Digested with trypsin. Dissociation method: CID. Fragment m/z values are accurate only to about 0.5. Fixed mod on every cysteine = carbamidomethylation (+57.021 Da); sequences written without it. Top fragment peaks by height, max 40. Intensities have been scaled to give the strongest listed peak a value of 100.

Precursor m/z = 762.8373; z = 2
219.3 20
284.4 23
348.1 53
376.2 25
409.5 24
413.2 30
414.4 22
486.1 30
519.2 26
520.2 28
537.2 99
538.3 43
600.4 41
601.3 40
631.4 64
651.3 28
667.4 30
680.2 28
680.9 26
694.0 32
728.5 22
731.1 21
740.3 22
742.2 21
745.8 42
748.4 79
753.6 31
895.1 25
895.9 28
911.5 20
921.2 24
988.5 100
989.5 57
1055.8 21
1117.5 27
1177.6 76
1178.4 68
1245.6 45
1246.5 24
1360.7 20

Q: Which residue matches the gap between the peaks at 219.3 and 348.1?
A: Gap 128.8: glutamate (E), residue mass 129.0.

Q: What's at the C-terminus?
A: Phenylalanine, written F.

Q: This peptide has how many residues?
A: 12 amino acid residues.

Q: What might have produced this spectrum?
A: AFEPWEDIQENF [secure]

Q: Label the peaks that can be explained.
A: y4 at 537.2, y9 at 1177.6, b2 at 219.3, b3 at 348.1, b5 at 631.4, b8 at 988.5, b10 at 1245.6, y4-H2O at 519.2, y4-NH3 at 520.2, y6-NH3 at 748.4, p-H2O++ at 753.6, y4 iso1 at 538.3, b8 iso1 at 989.5, y9 iso1 at 1178.4, b10 iso1 at 1246.5